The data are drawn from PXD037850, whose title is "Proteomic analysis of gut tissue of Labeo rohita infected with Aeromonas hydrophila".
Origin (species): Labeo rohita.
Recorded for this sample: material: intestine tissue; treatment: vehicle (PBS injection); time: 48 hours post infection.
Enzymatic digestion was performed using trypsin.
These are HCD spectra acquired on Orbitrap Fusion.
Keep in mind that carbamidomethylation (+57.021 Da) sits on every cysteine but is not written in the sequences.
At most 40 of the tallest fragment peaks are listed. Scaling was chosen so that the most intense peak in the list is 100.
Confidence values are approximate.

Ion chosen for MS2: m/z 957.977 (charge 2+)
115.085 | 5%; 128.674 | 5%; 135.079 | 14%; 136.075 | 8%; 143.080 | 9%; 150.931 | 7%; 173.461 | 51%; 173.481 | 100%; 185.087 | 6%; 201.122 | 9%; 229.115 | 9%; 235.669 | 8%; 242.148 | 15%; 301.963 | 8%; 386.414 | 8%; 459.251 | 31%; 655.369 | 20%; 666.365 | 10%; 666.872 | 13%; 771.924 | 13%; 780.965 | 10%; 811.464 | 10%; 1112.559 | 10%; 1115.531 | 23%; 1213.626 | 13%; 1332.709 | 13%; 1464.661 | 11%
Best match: DLCEALTEATGVPVPSQK
Match confidence: 90%
Formula: C81H135N21O30S; Calculated monoisotopic mass: 1913.9404 Da; Backbone bonds with an ion: 5 of 17; Residues the ladder does not order: D1-L2, C3-L6, T7-T10, G11-V12, P13-V14, P15-K18
Annotated peaks:
- y4, 459.251
- y6, 655.369
- y8, 811.464
- y12, 1213.626
- b2, 229.115
- a2, 201.122